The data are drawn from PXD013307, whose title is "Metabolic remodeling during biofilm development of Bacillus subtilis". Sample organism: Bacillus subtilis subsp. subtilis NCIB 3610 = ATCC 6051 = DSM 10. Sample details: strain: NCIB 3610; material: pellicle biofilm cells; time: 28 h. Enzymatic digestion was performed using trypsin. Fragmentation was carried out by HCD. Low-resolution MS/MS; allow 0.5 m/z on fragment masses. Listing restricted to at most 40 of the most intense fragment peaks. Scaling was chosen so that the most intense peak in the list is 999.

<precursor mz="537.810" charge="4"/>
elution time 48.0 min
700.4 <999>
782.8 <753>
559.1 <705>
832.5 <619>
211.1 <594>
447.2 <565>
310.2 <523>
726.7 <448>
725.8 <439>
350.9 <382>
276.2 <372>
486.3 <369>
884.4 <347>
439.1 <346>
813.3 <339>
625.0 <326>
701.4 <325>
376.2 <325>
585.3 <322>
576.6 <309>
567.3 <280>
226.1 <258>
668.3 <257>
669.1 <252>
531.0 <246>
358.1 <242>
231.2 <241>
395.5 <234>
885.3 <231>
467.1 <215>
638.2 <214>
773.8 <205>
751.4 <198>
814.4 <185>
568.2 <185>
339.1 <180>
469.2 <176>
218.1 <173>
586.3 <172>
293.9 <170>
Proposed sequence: KFPLVLGGDHSIAIGT[-18.0106]LAGTAK
How sure: fairly high
PTMs: dehydration on T16; Intensity explained: 56%; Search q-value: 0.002; Source protein: Arginase (rocF, P39138); Residues whose order the peaks leave open: K1-F2, P3-L4, D9-S11, G15-L17, G19-T20, A21-K22
Matched peaks:
700.4 <999> "y(8)"
782.8 <753> "y(17)++"
559.1 <705> "n/a"
832.5 <619> "n/a"
211.1 <594> "n/a"
447.2 <565> "y(5)"
310.2 <523> "n/a"
726.7 <448> "n/a"
725.8 <439> "y(16)++"
350.9 <382> "y(8)++"
276.2 <372> "b(2)"
486.3 <369> "b(4)"
884.4 <347> "y(10)"
439.1 <346> "n/a"
813.3 <339> "y(9)"
625.0 <326> "y(20)+++"
701.4 <325> "y(8) isotope"
376.2 <325> "y(4)"
585.3 <322> "b(5)"
576.6 <309> "b(11)++"
567.3 <280> "b(11)-H2O++ or b(5)-H2O"
226.1 <258> "n/a"
668.3 <257> "n/a"
669.1 <252> "y(14)++"
531.0 <246> "n/a"
358.1 <242> "y(4)-H2O"
231.2 <241> "n/a"
395.5 <234> "n/a"
885.3 <231> "y(10) isotope"
467.1 <215> "n/a"
638.2 <214> "n/a"
773.8 <205> "n/a"
751.4 <198> "n/a"
814.4 <185> "y(9) isotope"
568.2 <185> "n/a"
339.1 <180> "n/a"
469.2 <176> "b(4)-NH3"
218.1 <173> "y(2)"
586.3 <172> "n/a"
293.9 <170> "n/a"